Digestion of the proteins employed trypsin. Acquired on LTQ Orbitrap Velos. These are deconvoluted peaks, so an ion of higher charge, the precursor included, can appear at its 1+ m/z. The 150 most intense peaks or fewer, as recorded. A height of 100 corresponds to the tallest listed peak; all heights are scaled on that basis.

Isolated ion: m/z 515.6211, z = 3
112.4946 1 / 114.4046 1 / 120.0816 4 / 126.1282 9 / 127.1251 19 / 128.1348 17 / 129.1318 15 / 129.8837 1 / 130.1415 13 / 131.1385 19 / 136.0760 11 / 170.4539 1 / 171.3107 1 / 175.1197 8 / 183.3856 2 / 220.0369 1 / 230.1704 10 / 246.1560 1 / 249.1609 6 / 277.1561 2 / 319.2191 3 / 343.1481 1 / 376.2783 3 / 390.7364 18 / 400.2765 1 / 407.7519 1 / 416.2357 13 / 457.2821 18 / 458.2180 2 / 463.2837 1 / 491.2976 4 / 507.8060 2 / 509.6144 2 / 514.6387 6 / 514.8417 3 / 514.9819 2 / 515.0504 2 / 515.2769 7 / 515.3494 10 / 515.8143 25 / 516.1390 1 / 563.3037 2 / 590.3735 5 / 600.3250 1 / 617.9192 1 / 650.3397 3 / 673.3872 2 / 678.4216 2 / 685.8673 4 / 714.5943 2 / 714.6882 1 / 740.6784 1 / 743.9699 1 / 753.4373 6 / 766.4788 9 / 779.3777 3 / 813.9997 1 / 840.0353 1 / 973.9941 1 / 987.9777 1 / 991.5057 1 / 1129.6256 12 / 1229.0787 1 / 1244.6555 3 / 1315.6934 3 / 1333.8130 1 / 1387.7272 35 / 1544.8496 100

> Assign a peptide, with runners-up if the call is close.
[TMT6plex]-ADFSEAYK[TMT6plex]R 99%

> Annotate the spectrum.
- immonium F, 120.0816
- reporter, 126.1282
- reporter, 127.1251
- reporter, 128.1348
- reporter, 129.1318
- reporter, 130.1415
- reporter, 131.1385
- immonium Y, 136.0760
- y1+, 175.1197
- intact tag, 230.1704
- b2+, 416.2357
- p-H2O+++, 509.6144
- b3+, 563.3037
- b4+, 650.3397
- y3-NH3+, 678.4216
- b8++, 685.8673
- y4+, 766.4788
- b5+, 779.3777
- y7+, 1129.6256
- y8+, 1244.6555
- p+, 1544.8496

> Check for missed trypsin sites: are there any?
The missed-cleavage count is 1, with no cut after K8.